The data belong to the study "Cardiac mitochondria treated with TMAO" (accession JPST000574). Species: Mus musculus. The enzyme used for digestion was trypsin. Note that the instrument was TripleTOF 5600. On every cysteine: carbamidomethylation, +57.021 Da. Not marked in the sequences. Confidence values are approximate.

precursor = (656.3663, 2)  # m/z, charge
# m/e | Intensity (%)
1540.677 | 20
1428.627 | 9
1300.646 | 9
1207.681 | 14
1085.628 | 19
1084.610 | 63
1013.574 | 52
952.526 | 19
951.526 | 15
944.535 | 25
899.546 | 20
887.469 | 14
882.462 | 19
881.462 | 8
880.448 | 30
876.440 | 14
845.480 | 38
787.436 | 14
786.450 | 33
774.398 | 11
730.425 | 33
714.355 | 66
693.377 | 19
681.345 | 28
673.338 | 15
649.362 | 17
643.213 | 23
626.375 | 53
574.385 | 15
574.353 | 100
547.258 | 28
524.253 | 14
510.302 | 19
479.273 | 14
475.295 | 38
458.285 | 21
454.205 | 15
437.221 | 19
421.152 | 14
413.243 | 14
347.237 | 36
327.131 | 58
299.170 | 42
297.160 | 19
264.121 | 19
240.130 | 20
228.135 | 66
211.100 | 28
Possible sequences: {"NLAAPAEGQTVLK": "90%"}
Elemental formula: C57H98N16O19
Monoisotopic mass: 1310.7194 Da
Share of listed intensity explained: 20%
Backbone bonds with an ion: 3 of 12
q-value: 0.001
Taxon: Mus musculus
Observed mass: 1310.718 Da
Marked peaks: 845.480 y8, 1013.574 y10, 1084.610 y11, 228.135 b2, 299.170 b3